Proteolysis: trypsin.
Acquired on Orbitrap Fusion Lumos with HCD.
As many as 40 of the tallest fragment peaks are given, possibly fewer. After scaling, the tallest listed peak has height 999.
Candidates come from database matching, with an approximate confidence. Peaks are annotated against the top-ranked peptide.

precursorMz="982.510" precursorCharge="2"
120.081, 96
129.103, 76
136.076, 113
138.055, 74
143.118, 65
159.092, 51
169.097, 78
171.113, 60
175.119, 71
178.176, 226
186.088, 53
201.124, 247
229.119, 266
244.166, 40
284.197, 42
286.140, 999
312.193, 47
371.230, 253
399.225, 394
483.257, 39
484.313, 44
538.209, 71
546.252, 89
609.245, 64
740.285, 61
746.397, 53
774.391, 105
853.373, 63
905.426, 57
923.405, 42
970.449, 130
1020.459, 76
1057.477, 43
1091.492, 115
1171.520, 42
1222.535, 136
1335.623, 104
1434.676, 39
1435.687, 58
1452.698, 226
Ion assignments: 970.449 -> y9, 1057.477 -> y10, 1171.520 -> y11, 1452.698 -> y14, 229.119 -> b2, 286.140 -> b3, 399.225 -> b4, 1434.676 -> y14-H2O, 774.391 -> y15-H2O^2, 201.124 -> a2, 371.230 -> a4, 143.118 -> int. IG-CO, 169.097 -> int. PA, 171.113 -> int. IG, 284.197 -> int. IGL, 483.257 -> int. PAINS, 538.209 -> int. PGHMD, 609.245 -> int. PGHMDA, 1435.687 -> y14-H2O isotope
ID: DIGLIPAINSPGHMDAMLV [90%]
Elemental formula: C86H142N22O26S2 | Theoretical neutral mass: 1962.9907 Da | Intensity explained: 66% | Cleavages seen: 7 of 18 | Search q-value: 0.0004 | Termini: one end was not made by the enzyme